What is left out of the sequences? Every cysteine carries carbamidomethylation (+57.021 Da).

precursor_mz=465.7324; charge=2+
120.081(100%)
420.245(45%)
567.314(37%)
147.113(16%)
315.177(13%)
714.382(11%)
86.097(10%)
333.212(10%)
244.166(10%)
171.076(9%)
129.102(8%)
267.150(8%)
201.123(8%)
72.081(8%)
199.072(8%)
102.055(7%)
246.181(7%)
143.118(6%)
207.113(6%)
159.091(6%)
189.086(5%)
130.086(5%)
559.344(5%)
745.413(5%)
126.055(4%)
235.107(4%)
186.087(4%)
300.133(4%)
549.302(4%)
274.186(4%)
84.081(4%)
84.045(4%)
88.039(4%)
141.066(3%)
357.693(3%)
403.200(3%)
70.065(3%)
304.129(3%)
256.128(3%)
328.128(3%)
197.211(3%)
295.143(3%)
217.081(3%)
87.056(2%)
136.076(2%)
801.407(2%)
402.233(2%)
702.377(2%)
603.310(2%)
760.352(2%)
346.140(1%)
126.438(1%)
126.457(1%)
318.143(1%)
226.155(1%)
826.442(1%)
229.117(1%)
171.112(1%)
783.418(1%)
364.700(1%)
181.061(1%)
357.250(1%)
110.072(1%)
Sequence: ESFFSSVK
Reliability: 0.99
Cleavages seen: 7 of 7
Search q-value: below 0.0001
Protein: Sacsin/Nov domain-containing protein (SMACR_02656, A0A8S9A0A3)
Protein positions: 771-778
Taxon: Sordaria macrospora
Precursor neutral mass: 929.450 Da
Residues the ladder does not order: none
Peaks accounted for:
72.081: Imm-V
84.045: Imm-E-H2O
84.081: Imm-K-NH3
102.055: a1
120.081: Imm-F
129.102: y1-H2O
130.086: y1-NH3
147.113: y1
189.086: a2
199.072: b2-H2O
207.113: internal SF-CO
217.081: b2
235.107: internal SF
246.181: y2
267.150: internal FF-CO
295.143: internal FF
333.212: y3
346.140: b3-H2O
357.693: y6++
402.233: y4-H2O
420.245: y4
549.302: y5-H2O
567.314: y5
714.382: y6
801.407: y7

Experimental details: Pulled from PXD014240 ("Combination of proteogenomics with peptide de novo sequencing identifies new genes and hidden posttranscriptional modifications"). organism=Sordaria macrospora. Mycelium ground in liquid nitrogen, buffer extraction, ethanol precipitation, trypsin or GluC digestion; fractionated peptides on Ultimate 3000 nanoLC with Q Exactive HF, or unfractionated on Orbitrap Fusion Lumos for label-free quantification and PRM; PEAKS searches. Protein cleavage by trypsin.